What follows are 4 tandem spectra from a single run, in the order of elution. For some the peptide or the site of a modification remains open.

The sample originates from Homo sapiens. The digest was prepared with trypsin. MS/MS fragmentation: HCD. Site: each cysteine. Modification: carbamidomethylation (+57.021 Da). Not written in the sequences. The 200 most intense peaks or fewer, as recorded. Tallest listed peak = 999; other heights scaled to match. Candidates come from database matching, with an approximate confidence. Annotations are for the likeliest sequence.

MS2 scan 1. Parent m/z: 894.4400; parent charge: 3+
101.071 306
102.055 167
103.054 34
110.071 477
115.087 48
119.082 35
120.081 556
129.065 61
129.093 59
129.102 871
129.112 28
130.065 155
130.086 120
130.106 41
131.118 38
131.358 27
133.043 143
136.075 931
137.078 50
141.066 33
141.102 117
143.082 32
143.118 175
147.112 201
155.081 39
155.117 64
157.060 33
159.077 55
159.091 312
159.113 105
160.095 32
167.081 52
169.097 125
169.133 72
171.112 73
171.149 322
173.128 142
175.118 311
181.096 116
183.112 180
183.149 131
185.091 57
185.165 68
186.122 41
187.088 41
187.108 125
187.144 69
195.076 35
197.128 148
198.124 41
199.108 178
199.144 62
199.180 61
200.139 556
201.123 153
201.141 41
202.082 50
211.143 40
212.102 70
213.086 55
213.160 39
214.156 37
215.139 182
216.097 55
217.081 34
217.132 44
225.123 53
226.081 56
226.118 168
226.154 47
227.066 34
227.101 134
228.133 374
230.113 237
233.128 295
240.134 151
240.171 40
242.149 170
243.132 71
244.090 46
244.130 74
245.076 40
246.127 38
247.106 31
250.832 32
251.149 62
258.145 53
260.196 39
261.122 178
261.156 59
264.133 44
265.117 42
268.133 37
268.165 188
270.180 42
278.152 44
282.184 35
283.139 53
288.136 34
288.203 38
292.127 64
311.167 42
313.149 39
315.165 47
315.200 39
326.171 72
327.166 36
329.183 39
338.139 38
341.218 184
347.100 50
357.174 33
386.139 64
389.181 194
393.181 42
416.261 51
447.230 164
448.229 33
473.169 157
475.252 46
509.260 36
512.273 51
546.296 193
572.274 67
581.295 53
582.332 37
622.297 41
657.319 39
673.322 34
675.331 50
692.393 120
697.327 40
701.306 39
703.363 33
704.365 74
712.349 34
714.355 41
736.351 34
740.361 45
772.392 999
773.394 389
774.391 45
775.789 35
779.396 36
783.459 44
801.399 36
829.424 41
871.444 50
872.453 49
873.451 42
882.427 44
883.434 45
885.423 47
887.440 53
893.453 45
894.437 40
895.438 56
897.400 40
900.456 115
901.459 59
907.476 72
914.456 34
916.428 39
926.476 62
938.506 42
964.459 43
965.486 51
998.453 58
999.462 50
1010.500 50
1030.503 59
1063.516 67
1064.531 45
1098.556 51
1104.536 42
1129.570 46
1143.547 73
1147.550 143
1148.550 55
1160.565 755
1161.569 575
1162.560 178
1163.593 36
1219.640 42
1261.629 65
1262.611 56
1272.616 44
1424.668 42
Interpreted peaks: 175.118 y1, 447.230 y4, 546.296 y5, 772.392 y7, 900.456 y8, 1063.516 y9, 1160.565 y10, 1424.668 y12, 228.133 b2, 341.218 b3, 1143.547 y10-NH3, 572.274 y10-NH3^2, 897.400 b8-NH3, 1010.500 b9-NH3, 200.139 a2, 315.165 VSQ internal, 326.171 PEV internal, 357.174 LEN internal, 389.181 PYQ internal, 101.071 imm Q, 102.055 imm E, 129.112 imm R, 136.075 imm Y, 159.091 imm W, 137.078 imm Y+i, 160.095 imm W+i, 201.141 a2+i, 448.229 y4+i, 773.394 y7+i, 774.391 y7+2i, 901.459 y8+i, 1161.569 y10+i
Sequence: NLLENSGWITQYTPYQPEVSQGR at M+1
Assignment confidence: 90%
Matched intensity: 37% | Cleavages seen: 10 of 22 | Organism: Homo sapiens | Neutral mass: 2680.298 Da (M+1 peak)

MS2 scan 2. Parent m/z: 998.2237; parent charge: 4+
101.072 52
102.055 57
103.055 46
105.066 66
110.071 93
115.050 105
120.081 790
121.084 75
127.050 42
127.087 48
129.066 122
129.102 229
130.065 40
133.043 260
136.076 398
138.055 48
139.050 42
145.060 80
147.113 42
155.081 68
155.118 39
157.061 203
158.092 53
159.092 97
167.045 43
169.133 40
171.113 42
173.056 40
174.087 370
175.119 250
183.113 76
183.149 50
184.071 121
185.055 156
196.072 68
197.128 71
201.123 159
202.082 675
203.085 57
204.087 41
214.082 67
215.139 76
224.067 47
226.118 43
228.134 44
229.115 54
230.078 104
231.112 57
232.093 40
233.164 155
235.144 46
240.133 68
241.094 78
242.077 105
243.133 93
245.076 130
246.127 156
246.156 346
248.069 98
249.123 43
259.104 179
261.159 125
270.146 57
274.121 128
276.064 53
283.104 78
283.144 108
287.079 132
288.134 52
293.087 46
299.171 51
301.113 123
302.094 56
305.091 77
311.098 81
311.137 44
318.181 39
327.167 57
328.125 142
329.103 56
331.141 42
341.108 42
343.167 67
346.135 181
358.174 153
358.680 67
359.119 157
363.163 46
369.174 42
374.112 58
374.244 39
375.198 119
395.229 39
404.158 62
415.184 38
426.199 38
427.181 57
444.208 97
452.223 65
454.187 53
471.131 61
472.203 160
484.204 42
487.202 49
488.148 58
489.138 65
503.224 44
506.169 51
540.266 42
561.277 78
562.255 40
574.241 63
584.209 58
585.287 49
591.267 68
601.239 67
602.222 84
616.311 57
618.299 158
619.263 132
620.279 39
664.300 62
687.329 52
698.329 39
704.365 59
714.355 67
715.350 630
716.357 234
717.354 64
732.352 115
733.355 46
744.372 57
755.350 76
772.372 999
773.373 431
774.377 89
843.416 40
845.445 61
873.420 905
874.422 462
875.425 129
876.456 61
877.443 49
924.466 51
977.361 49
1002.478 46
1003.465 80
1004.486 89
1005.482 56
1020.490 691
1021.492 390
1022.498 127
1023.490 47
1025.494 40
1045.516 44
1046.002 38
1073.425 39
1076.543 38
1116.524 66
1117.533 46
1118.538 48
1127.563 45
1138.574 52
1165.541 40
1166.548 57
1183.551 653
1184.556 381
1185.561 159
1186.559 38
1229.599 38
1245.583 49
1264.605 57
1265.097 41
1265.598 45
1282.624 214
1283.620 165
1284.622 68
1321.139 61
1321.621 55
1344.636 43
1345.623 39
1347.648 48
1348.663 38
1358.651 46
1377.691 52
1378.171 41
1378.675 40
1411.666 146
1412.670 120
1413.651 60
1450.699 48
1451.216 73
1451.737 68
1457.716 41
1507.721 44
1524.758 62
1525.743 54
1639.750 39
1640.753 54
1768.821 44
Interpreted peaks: 175.119 y1, 246.156 y2, 375.198 y3, 561.277 y4, 618.299 y5, 715.350 y6, 772.372 y7, 873.420 y8, 1020.490 y9, 1183.551 y10, 1282.624 y11, 1411.666 y12, 1524.758 y13, 1768.821 y15, 202.082 b2, 259.104 b3, 346.135 b4, 506.169 b5, 977.361 b10, 158.092 y1-NH3, 698.329 y6-NH3, 755.350 y7-NH3, 1002.478 y9-H2O, 1003.465 y9-NH3, 1165.541 y10-H2O, 1264.605 y11-H2O, 1507.721 y13-NH3, 184.071 b2-H2O, 185.055 b2-NH3, 241.094 b3-H2O, 242.077 b3-NH3, 328.125 b4-H2O, 489.138 b5-NH3, 601.239 b6-H2O, 602.222 b6-NH3, 1073.425 b11-NH3, 174.087 a2, 231.112 a3, 115.050 GG internal, 127.050 SG-H2O internal, 127.087 GP-CO internal, 145.060 SG internal, 155.081 GP internal, 171.113 LG internal, 173.056 GD internal, 214.082 SGS-H2O internal, 215.139 EI-CO internal, 228.134 VQ internal, 230.078 GGD internal, 232.093 SGS internal, 233.164 IF-CO internal, 243.133 EI internal, 245.076 DE internal, 246.127 CL-CO internal, 248.069 SC internal, 249.123 FT internal, 261.159 IF internal, 274.121 CL internal, 276.064 CD internal, 283.144 YF-CO internal, 287.079 GSC-H2O internal, 305.091 GSC internal, 311.137 YF internal, 331.141 CLG internal, 359.119 GGDE internal, 374.244 IFL internal, 404.158 CDK internal, 415.184 GDEI internal, 487.202 EDIE internal, 503.224 CDKV internal, 101.072 imm Q, 102.055 imm E, 120.081 imm F, 133.043 imm C(cam), 136.076 imm Y, 159.092 imm W, 121.084 imm F+i, 203.085 b2+i, 716.357 y6+i, 717.354 y6+2i, 773.373 y7+i, 774.377 y7+2i, 874.422 y8+i, 875.425 y8+2i, 1021.492 y9+i, 1022.498 y9+2i, 1184.556 y10+i, 1185.561 y10+2i, 1186.559 y10+3i, 1265.598 y11-H2O+i, 1283.620 y11+i, 1284.622 y11+2i, 1412.670 y12+i
Sequence: NSGSCLGGDEIFLLCDKVQKEDIEVYFTGPGWEAR
Assignment confidence: 99%
Matched intensity: 70% | Cleavages seen: 19 of 34 | Organism: Homo sapiens | Neutral mass: 3988.866 Da

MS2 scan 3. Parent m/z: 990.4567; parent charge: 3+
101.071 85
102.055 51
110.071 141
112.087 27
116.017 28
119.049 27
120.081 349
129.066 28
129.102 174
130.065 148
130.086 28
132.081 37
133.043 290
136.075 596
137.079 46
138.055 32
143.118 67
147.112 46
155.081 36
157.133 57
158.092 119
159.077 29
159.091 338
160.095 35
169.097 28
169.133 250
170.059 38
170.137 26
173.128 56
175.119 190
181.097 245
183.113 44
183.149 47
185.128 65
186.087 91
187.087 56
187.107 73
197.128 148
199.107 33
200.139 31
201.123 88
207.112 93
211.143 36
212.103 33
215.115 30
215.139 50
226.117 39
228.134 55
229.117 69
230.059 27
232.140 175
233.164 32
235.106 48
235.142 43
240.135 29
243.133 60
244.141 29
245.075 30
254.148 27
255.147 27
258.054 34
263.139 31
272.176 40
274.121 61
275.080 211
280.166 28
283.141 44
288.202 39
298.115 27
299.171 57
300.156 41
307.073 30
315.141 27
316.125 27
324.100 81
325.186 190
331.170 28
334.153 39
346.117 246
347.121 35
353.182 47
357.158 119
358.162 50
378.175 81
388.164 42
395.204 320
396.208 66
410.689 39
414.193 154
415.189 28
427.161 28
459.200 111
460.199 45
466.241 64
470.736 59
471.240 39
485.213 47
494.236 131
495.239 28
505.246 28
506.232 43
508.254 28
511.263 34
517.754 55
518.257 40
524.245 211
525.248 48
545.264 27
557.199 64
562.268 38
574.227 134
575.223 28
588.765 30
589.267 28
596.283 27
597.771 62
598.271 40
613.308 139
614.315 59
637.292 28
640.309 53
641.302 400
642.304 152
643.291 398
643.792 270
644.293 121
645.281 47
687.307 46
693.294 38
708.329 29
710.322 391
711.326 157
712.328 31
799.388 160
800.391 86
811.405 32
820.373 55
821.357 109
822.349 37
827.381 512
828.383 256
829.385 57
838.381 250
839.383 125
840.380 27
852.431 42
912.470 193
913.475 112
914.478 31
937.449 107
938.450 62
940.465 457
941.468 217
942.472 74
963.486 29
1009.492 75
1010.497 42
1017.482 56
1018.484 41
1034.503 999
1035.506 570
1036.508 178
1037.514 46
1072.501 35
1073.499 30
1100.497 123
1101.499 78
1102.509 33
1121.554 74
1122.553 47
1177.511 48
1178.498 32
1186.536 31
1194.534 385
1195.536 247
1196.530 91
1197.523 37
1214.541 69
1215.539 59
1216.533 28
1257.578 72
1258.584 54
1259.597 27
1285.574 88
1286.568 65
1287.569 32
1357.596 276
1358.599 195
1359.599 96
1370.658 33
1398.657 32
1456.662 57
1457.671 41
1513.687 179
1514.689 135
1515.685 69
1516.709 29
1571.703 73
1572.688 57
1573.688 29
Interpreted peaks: 175.119 y1, 232.140 y2, 395.204 y3, 524.245 y4, 710.322 y5, 838.381 y6, 937.449 y7, 1034.503 y8, 517.754 y8^2, 1194.534 y9, 597.771 y9^2, 1357.596 y10, 1456.662 y11, 1571.703 y12, 244.141 b2, 331.170 b3, 494.236 b4, 641.302 b5, 827.381 b6, 414.193 b6^2, 940.465 b7, 470.736 b7^2, 1100.497 b8, 1214.541 b9, 1285.574 b10, 643.291 b10^2, 1398.657 b11, 1513.687 b12, 158.092 y1-NH3, 215.115 y2-NH3, 378.175 y3-NH3, 506.232 y4-H2O, 693.294 y5-NH3, 820.373 y6-H2O, 821.357 y6-NH3, 410.689 y6-H2O^2, 1017.482 y8-NH3, 1177.511 y9-NH3, 588.765 y9-H2O^2, 466.241 a4, 613.308 a5, 799.388 a6, 912.470 a7, 1072.501 a8, 1186.536 a9, 1257.578 a10, 1370.658 a11, 157.133 AL-CO internal, 169.133 PV-CO internal, 185.128 AL internal, 186.087 NA internal, 197.128 PV internal, 200.139 VQ-CO internal, 201.123 LD-CO internal, 228.134 VQ internal, 229.117 LD internal, 235.142 VY-CO internal, 263.139 VY internal, 274.121 LC internal, 275.080 CN internal, 299.171 NAL internal, 300.156 ALD internal, 324.100 YC internal, 325.186 PVQ internal, 334.153 FW internal, 346.117 CNA internal, 357.158 CPV internal, 388.164 LCN internal, 459.200 LCNA internal, 460.199 WLC internal, 485.213 CPVQ internal, 511.263 PVQW internal, 640.309 PVQWE internal, 101.071 imm Q, 102.055 imm E, 112.087 imm R-NH3, 120.081 imm F, 133.043 imm C(cam), 136.075 imm Y, 159.091 imm W, 137.079 imm Y+i, 160.095 imm W+i, 170.137 PV-CO internal+i, 347.121 CNA internal+i, 358.162 CPV internal+i, 396.208 y3+i, 471.240 b7^2+i, 495.239 b4+i, 518.257 y8^2+i, 525.248 y4+i, 589.267 y9-H2O^2+i, 598.271 y9^2+i, 614.315 a5+i, 642.304 b5+i, 643.792 b10^2+i, 644.293 b10^2+2i, 711.326 y5+i, 712.328 y5+2i, 800.391 a6+i, 828.383 b6+i, 829.385 b6+2i, 839.383 y6+i, 840.380 y6+2i, 913.475 a7+i, 914.478 a7+2i, 938.450 y7+i, 941.468 b7+i, 942.472 b7+2i, 1018.484 y8-NH3+i, 1035.506 y8+i, 1036.508 y8+2i, 1037.514 y8+3i, 1073.499 a8+i, 1101.499 b8+i, 1102.509 b8+2i, 1195.536 y9+i, 1196.530 y9+2i, 1215.539 b9+i, 1216.533 b9+2i, 1258.584 a10+i, 1259.597 a10+2i, 1286.568 b10+i, 1287.569 b10+2i, 1358.599 y10+i, 1359.599 y10+2i, 1457.671 y11+i, 1514.689 b12+i, 1515.685 b12+2i
Sequence: RSSYFWLCNALDVYCPVQWEYGR
Assignment confidence: 99%
Matched intensity: 82% | Cleavages seen: 21 of 22 | Organism: Homo sapiens | Neutral mass: 2968.348 Da

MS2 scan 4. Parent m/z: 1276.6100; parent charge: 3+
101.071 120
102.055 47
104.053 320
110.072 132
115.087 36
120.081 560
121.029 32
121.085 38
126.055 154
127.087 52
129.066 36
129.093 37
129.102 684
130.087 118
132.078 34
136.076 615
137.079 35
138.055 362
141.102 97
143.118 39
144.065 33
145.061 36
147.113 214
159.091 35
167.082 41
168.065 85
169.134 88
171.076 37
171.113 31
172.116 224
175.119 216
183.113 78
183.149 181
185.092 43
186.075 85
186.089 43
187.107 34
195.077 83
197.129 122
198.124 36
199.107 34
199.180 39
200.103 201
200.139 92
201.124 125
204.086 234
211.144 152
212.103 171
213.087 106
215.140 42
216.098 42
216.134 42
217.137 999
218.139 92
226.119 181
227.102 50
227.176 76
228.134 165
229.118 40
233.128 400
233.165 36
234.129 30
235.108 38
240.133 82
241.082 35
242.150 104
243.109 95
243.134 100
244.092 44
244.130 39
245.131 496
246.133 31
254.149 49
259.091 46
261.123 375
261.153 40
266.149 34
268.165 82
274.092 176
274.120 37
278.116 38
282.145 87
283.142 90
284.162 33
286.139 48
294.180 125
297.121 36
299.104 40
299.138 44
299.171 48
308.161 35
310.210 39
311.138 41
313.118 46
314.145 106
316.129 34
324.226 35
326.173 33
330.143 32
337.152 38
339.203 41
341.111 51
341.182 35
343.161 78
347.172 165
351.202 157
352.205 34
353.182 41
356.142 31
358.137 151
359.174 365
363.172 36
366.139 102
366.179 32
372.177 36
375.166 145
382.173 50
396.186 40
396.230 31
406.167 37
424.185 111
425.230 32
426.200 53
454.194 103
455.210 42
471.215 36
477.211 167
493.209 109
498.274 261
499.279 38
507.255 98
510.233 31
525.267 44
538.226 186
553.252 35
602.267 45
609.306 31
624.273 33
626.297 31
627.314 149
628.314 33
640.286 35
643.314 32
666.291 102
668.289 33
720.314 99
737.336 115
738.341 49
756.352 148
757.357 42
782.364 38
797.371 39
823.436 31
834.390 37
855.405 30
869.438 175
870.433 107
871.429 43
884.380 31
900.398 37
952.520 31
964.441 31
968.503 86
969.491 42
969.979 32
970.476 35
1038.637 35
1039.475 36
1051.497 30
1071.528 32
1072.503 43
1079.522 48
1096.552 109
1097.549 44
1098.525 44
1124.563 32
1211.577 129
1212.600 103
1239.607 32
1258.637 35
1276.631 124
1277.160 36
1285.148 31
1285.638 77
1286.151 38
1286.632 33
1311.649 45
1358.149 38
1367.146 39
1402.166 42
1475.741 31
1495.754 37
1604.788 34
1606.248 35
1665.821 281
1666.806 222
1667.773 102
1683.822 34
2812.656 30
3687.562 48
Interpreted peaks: 147.113 y1, 294.180 y2, 351.202 y3, 498.274 y4, 627.314 y5, 756.352 y6, 869.438 y7, 968.503 y8, 1096.552 y9, 1211.577 y10, 1665.821 y14, 969.491 y17^2, 1098.525 y19^2, 1285.148 y22^2, 1402.166 y24^2, 1604.788 y27^2, 245.131 b2, 359.174 b3, 782.364 b6, 129.102 y1-H2O, 130.087 y1-NH3, 609.306 y5-H2O, 1079.522 y9-NH3, 1358.149 y23-NH3^2, 602.267 b5-NH3, 1072.503 b18-H2O^2, 217.137 a2, 314.145 NQA internal, 343.161 VDQ internal, 356.142 PEE internal, 372.177 LEE internal, 375.166 NPY internal, 382.173 AYF internal, 424.185 PYY internal, 455.210 PEEV internal, 477.211 YNQA internal, 510.233 QAYF internal, 538.226 NPYY internal, 666.291 PYYNQ internal, 101.071 imm Q, 102.055 imm E, 104.053 imm M, 120.081 imm F, 136.076 imm Y, 121.085 imm F+i, 137.079 imm Y+i, 218.139 a2+i, 246.133 b2+i, 352.205 y3+i, 499.279 y4+i, 628.314 y5+i, 757.357 y6+i, 1097.549 y9+i
Sequence: MLNPYYNQAYFLLEEGSKPEEVDQVLEEFGFK at M+1
Assignment confidence: 40%
Not ruled out: MLNPYYN[Deamidated]QAYFLLEEGSKPEEVDQVLEEFGFK [30%]; MLNPYYNQ[Deamidated]AYFLLEEGSKPEEVDQVLEEFGFK [20%]
Organism: Homo sapiens | Neutral mass: 3826.808 Da (M+1 peak)